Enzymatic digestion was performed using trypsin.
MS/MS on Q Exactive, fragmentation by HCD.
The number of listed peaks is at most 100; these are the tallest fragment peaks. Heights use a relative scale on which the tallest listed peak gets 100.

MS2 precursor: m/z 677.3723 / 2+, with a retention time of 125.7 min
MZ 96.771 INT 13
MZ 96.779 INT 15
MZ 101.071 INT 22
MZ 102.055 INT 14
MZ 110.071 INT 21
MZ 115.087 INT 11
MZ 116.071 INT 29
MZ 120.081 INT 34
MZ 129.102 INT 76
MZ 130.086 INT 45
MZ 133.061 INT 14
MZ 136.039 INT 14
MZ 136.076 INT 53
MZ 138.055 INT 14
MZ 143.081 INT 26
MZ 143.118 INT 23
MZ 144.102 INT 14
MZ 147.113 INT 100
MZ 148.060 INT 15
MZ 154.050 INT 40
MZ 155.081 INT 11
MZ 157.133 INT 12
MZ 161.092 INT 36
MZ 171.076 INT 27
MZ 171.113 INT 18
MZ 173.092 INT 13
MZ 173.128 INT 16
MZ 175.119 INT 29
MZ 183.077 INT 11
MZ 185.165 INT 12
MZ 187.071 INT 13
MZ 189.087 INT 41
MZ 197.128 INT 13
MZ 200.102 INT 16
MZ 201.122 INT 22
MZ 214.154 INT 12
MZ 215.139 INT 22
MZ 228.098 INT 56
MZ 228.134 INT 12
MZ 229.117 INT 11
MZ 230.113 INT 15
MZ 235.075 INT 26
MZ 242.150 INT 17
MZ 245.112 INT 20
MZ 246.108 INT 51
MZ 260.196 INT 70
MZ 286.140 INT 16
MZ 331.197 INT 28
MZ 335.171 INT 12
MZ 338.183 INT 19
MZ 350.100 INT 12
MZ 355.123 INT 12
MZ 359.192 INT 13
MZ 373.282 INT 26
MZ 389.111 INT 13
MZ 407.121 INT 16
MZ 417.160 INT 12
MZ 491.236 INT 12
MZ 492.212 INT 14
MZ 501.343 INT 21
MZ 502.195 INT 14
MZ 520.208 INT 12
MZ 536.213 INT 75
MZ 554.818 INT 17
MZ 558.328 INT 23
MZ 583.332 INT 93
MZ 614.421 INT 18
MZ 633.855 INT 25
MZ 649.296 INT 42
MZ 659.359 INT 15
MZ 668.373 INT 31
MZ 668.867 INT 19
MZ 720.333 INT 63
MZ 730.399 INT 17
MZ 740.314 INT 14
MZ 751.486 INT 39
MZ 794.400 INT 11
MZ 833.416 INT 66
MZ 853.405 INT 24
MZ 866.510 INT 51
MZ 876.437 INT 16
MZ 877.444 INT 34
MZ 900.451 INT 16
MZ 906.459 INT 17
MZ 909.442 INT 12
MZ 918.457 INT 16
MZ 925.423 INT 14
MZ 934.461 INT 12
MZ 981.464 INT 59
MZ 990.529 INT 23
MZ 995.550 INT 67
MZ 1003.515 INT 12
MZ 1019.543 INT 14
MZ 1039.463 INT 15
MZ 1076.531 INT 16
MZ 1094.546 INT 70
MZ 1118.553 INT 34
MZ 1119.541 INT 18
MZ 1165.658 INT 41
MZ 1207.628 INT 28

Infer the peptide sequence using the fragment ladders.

The precursor has m/z 677.3723 and charge 2+, which gives a neutral mass of 1352.730 Da.

y series, read from the C-terminus, beginning at water plus a proton (19.018):
y1 147.113: +128.095 = K
y2 260.196: +113.083 = L/I
y3 373.282: +113.086 = L/I
y4 501.343: +128.061 = Q
y5 614.421: +113.078 = L/I
y6 751.486: +137.065 = H
y7 866.510: +115.024 = D
y8 995.550: +129.040 = E
y10 1165.658: +170.108 = a gap (could be A + V, or G + L/I, in either order)
Delta mass, final y ion to intact peptide (MH+): 188.08 = a gap (could be G + M, or S + T, in either order)

Beginning at a proton (1.007), read the b ions from the N-terminus:
b2 189.087: +188.080 = a gap (could be G + M, or S + T, in either order)
b3 246.108: +57.021 = G
b4 359.192: +113.084 = L/I
b(n) 740.314: +381.122 = a gap (residues unknown)
b(n) 853.405: +113.091 = L/I
b(n) 981.464: +128.059 = Q
b(n) 1094.546: +113.082 = L/I
b(n) 1207.628: +113.082 = L/I
From the end of the b ladder to the whole peptide (MH+, less water): 128.10 = K

Reading, N- to C-terminus: [188.080 Da]GLEDHLQLLK (unresolved stretches are given as masses). L = Leu or Ile.

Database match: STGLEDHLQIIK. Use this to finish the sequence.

ST weighs 188.080, for the gap of 188.080.
The whole peptide comes to 1352.730 Da, against 1352.730 measured.

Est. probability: 0.99
Explained peaks: y1+ +K at 147.113; y2+ +I at 260.196; y3+ +I at 373.282; y4+ +Q at 501.343; y5+ +L at 614.421; y6+ +H at 751.486; y7+ +D at 866.510; y8+ +E at 995.550; y9++ +L at 554.818; y10+ +G at 1165.658; y10++ at 583.332; y11++ +T at 633.855; b2+ +ST at 189.087; b3+ +G at 246.108; b4+ +L at 359.192; b7+ +EDH at 740.314; b8+ +L at 853.405; b9+ +Q at 981.464; b9++ at 491.236; b10+ +I at 1094.546; b11+ +I at 1207.628; y1-H2O+ at 129.102; y1-NH3+ at 130.086; b2-H2O+ at 171.076; b3-H2O+ at 228.098; b10-H2O+ at 1076.531; a2+ at 161.092; a4+ at 331.197; precursor-H2O++ at 668.373; int GL-CO at 143.118; int GL at 171.113; int LQ-CO at 214.154; int LQ at 242.150; immonium Q at 101.071; immonium E at 102.055; immonium H at 110.071